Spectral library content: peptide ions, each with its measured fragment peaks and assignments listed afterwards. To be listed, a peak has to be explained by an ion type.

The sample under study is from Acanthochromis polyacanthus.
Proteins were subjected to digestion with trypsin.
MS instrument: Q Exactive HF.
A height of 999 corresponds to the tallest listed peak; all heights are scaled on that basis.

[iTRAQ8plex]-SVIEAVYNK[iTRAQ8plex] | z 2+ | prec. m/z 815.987
451.316;999 y1
305.210;642 intact tag
392.243;397 b1
491.312;332 b2
804.476;329 b5
903.547;247 b6
604.398;243 b3
733.440;234 b4
728.422;179 y3
473.299;177 b2-18
136.076;167 Y immonium
565.358;144 y2
898.533;114 y5
827.494;98 y4
1027.587;93 y6
1140.673;92 y7
463.320;83 a2
1066.606;74 b7
807.464;40 precursor-17^2+
1180.630;40 b8
ID confidence: high

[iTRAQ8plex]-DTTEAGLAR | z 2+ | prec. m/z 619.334
175.118;999 y1
420.236;639 b1
818.433;589 y8
487.297;346 y5
879.435;231 b6
229.129;196 y2-17
158.092;163 y1-17
112.087;132 R-17 immonium
751.369;123 b4
717.391;76 y7
246.155;67 y2
822.399;50 b5
416.262;44 y4
1063.555;43 b8
305.209;40 intact tag
616.344;40 y6
399.234;39 y4-17
ID confidence: fairly high

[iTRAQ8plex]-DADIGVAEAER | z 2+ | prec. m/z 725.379
175.119;999 y1
420.238;638 b1
844.455;577 y8
606.303;445 b3
1030.511;306 y10
375.199;282 y3
1013.470;231 y10-17
731.365;194 y7
112.087;170 R-17 immonium
776.399;130 b5
157.109;116 y1-18
875.482;71 b6
305.211;68 intact tag
946.506;67 b7
358.173;65 y3-17
491.272;65 b2
157.096;61 internal-GV
201.088;59 internal-AE
1075.550;58 b8
1057.552;54 b8-18
719.390;52 b4
158.092;48 y1-17
575.273;45 y5
716.856;44 precursor-17^2+
ID confidence: high